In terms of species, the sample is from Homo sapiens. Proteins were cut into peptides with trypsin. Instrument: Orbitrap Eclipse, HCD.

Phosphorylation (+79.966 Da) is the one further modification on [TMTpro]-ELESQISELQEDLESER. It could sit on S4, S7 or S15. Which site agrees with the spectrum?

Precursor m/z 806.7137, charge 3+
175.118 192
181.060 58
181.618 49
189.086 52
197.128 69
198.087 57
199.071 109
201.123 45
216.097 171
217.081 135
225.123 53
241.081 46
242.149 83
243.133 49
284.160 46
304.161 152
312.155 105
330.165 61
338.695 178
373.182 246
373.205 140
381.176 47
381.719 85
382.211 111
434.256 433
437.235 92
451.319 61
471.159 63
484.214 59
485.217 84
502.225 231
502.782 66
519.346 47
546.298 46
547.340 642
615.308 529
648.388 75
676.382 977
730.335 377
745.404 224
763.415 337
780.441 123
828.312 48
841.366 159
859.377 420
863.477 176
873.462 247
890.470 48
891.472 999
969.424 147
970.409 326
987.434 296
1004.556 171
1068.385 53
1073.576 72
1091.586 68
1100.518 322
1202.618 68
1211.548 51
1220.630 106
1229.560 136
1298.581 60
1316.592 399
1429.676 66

The modification is assigned to S15: [TMTpro]-ELESQISELQEDLES[Phospho]ER. y3 at 471.159, b7 at 1091.586 and b8 at 1220.630 can be matched with the modification on S15, but not with it on S7. Modification at S15 explains b4 at 763.415, b5 at 891.472 and b6 at 1004.556; modification at S4 does not.

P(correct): 0.99
Assigned peaks:
175.12 → y1
189.09 → int(ES-CO)
198.09 → int(SQ-H2O)
199.07 → int(ES-H2O)
201.12 → int(IS)
216.10 → int(SQ)
217.08 → int(ES)
225.12 → int(LE-H2O)
242.15 → int(QI)
243.13 → int(LE)
304.16 → y2
312.16 → int(LES-H2O)
330.17 → int(LES)
373.18 → y3-H3PO4
434.26 → b1
471.16 → y3
502.23 → y4-H3PO4
519.35 → a2
547.34 → b2
615.31 → y5-H3PO4
648.39 → a3
676.38 → b3
730.34 → y6-H3PO4
745.40 → b4-H2O
763.42 → b4
828.31 → y6
859.38 → y7-H3PO4
863.48 → a5
873.46 → b5-H2O
891.47 → b5
987.43 → y8-H3PO4
1004.56 → b6
1068.39 → y8-NH3
1073.58 → b7-H2O
1091.59 → b7
1100.52 → y9-H3PO4
1202.62 → b8-H2O
1220.63 → b8
1229.56 → y10-H3PO4
1316.59 → y11-H3PO4
1429.68 → y12-H3PO4